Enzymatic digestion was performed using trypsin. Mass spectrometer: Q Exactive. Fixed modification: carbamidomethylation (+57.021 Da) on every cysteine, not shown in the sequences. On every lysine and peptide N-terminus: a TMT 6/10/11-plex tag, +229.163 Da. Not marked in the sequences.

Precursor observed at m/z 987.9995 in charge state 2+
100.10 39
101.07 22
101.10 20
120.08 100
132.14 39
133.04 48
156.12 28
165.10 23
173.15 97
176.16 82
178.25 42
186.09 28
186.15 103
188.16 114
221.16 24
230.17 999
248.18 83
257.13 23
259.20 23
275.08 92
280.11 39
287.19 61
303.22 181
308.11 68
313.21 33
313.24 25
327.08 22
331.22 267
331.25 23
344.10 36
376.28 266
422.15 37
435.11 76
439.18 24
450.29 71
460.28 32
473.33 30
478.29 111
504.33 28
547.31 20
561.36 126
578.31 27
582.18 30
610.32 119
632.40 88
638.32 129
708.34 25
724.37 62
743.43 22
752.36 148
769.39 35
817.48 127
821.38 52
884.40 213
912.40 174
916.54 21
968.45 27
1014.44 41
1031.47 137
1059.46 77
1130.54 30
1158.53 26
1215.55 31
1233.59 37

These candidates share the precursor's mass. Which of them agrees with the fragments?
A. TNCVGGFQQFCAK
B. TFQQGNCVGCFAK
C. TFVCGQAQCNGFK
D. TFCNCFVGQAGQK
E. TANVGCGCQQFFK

D

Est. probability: 99%
Peak annotations:
  376.28 y1 +K
  504.33 y2 +Q
  561.36 y3 +G
  632.40 y4 +A
  817.48 y6 +GQ
  916.54 y7 +V
  331.22 b1 +T
  478.29 b2 +F
  638.32 b3 +C
  752.36 b4 +N
  912.40 b5 +C
  1059.46 b6 +F
  1158.53 b7 +V
  1215.55 b8 +G
  743.43 y5-NH3
  460.28 b2-H2O
  303.22 a1
  450.29 a2
  610.32 a3
  724.37 a4
  884.40 a5
  1031.47 a6
  1130.54 a7
  186.09 int. GQ
  257.13 int. GQA
  275.08 int. CN
  280.11 int. FC-CO
  308.11 int. FC
  422.15 int. FCN
  435.11 int. CNC
  582.18 int. FCNC
  120.08 imm(F)
  133.04 imm(C(cam))
  230.17 cleaved tag